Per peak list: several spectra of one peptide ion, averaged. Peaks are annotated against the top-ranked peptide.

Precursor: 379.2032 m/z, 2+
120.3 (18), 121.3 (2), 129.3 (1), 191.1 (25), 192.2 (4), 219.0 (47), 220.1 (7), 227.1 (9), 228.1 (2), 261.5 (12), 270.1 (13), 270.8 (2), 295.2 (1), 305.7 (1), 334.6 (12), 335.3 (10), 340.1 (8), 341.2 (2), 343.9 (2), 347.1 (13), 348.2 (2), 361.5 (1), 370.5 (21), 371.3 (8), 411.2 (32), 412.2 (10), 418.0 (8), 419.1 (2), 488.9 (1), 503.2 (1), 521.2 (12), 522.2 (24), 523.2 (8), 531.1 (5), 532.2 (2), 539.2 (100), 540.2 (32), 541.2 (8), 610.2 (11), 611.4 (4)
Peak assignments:
227.1: y2 +HA
340.1: y3 +I
411.2: y4 +A
539.2: y5 +Q
270.1: y5(2+)
610.2: y6 +A
219.0: b2 +FA
347.1: b3 +Q
418.0: b4 +A
531.1: b5 +I
334.6: b6(2+) +H
521.2: y5-H2O
522.2: y5-NH3
191.1: a2
412.2: y4 isotope
419.1: b4 isotope
523.2: y5-NH3 isotope
532.2: b5 isotope
540.2: y5 isotope
Suggested sequence: FAQAIHA, 99%
PTMs: none
Molecular formula: C35H52N10O9
Theoretical neutral mass: 756.3919 Da
Source protein: Isocitrate lyase (aceA, P0A9G6)
Position in protein: 301-307
Protein's organism: Escherichia coli

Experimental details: In terms of species, the sample is from Escherichia coli. Fragmentation | CID. Fragment tolerance: 0.5 m/z.